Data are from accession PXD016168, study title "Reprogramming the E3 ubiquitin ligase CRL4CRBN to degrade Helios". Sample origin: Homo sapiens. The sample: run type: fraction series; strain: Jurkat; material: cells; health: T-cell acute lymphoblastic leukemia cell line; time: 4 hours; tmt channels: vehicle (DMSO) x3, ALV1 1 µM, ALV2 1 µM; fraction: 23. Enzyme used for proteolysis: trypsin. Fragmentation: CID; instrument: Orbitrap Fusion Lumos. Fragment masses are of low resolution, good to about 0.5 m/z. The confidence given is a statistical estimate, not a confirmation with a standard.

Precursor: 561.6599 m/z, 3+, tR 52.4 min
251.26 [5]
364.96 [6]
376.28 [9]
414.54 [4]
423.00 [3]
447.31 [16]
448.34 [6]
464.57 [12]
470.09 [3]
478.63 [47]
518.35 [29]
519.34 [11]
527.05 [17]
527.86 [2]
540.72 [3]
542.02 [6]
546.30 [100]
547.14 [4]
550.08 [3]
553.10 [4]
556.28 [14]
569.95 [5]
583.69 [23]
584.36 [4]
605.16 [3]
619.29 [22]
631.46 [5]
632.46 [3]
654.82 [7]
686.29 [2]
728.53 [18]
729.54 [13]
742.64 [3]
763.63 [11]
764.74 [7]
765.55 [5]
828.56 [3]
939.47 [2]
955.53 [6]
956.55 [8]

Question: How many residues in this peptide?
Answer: Residue count: 10.

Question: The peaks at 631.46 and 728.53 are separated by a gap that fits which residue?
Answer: Delta = 97.07; match: proline (P) (residue mass 97.05).

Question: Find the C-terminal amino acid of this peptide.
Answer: It is lysine (K).

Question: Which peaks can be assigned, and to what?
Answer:
  376.28 y1
  447.31 y2
  518.35 y3
  631.46 y4
  728.53 y5
  364.96 y5^2
  251.26 b2^2
  955.53 b5
  478.63 b5^2
  527.05 b6^2
  619.29 b8^2
  583.69 b7^2 or y8-17^2
  448.34 y2 isotope
  519.34 y3 isotope
  632.46 y4 isotope

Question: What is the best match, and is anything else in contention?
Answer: (tmt)-RDYYQPLAAK(tmt) - 99%

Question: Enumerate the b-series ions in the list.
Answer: b2, b5, b6 and b8.

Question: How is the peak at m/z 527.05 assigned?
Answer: mz=527.05; ion=b6^2; description=the first 6 residues (RDYYQP), charge 2+

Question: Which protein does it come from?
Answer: GEM-interacting protein (GMIP, Q9P107), residues 175 to 184.